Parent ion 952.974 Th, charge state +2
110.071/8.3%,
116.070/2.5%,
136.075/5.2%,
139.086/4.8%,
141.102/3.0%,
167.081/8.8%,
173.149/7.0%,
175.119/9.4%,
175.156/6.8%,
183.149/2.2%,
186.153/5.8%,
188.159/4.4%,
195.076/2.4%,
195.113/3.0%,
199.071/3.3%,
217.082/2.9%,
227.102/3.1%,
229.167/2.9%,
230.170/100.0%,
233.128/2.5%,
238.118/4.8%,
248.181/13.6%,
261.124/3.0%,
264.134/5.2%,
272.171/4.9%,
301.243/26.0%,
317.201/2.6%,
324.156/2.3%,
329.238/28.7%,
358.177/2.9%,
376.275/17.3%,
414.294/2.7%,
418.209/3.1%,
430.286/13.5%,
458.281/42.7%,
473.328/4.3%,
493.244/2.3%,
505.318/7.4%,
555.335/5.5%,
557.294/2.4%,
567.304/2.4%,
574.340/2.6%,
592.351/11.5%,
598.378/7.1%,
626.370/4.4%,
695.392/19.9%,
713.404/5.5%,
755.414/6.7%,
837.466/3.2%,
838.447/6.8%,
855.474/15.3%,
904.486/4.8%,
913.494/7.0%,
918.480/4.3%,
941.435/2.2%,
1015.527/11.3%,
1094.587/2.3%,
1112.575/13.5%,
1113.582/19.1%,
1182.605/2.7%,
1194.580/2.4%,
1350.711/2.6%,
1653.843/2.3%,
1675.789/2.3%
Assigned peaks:
y1 +K(+229.16): 376.275
y2 +E: 505.318
y3 +S: 592.351
y4 +Y: 755.414
y5 +Y: 918.480
y6 +P: 1015.527
y7 +P: 1112.575
b1 +(+229.16)-V: 329.238
b2 +E: 458.281
b3 +P: 555.335
b4 +A: 626.370
y3-H2O: 574.340
b5-H3PO4: 695.392
a1: 301.243
a2: 430.286
a4: 598.378
int. PP: 195.113
int. SE-H2O: 199.071
int. SE: 217.082
int. EP: 227.102
int. PY-CO: 233.128
int. PY: 261.124
int. PPY: 358.177
imm. Y: 136.075
intact tag: 230.170
Ranking:
1. (+229.16)-VEPAS(+79.97)PPYYSEK(+229.16): 99%
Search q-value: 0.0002 | From protein: Peroxisome proliferator-activated receptor gamma (PPARG, P37231) | Position in protein: 108-119 | Protein's organism: Homo sapiens | Stretches of unproven order: none

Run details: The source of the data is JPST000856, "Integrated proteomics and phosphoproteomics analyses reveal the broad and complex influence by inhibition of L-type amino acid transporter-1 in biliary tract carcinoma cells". Sample source (organism): Homo sapiens. The sample: strain: HuCCT1; material: biliary tract cancer cells; extract: IMAC phosphopeptide enrichment. Protease used: trypsin. The peptides were measured on Q Exactive.